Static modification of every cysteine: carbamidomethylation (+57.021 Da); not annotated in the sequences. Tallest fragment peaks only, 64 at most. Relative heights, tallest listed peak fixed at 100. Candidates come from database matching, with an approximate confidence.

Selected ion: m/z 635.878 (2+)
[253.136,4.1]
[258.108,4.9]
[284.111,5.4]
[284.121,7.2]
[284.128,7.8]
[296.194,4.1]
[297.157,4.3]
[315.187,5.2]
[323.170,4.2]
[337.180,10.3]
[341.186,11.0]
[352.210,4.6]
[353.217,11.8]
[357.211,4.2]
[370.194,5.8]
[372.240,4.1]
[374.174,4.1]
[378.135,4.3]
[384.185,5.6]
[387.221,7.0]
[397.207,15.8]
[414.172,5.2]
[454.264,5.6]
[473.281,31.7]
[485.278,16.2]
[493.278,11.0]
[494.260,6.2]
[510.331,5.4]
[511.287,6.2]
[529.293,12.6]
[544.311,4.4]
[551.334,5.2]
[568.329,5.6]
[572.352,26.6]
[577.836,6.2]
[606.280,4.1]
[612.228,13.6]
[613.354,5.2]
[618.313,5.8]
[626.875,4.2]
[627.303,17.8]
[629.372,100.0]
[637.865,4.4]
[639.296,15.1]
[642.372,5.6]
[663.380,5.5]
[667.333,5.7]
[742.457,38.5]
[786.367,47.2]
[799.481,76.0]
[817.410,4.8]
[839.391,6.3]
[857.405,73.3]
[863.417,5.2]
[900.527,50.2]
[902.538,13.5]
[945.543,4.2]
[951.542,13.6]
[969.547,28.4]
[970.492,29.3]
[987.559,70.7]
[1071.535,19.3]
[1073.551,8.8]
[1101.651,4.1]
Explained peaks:
315.187 → y6(2+)
353.217 → b4-H2O
454.264 → b5-H2O
473.281 → y4
485.278 → y10-H2O(2+)
511.287 → b6-H2O
529.293 → b6
572.352 → y5
577.836 → y12-NH3(2+)
626.875 → p-H2O(2+)
629.372 → y6
642.372 → b7
742.457 → y7
799.481 → y8
900.527 → y9
969.547 → y10-H2O
987.559 → y10
Interpretation: VALSTGLGVGQIR (prob. 99%)
PTMs: none
Molecular formula: C55H99N17O17
Explained intensity: 51%
Bonds covered: 7 of 12
Taxon: Caulobacter vibrioides
Measured neutral mass: 1269.741 Da
Order not fixed by the main ion series: V1-L3, G10-R13
Probably co-isolated: AETIAFDDYVK [z=2] - y5 639.296, y6 786.367, y7 857.405, y8 970.492, y9 1071.535

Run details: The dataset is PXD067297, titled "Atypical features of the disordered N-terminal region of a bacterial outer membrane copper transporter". Organism: Caulobacter vibrioides NA1000. Enzyme used for proteolysis: trypsin. Instrument | timsTOF Pro.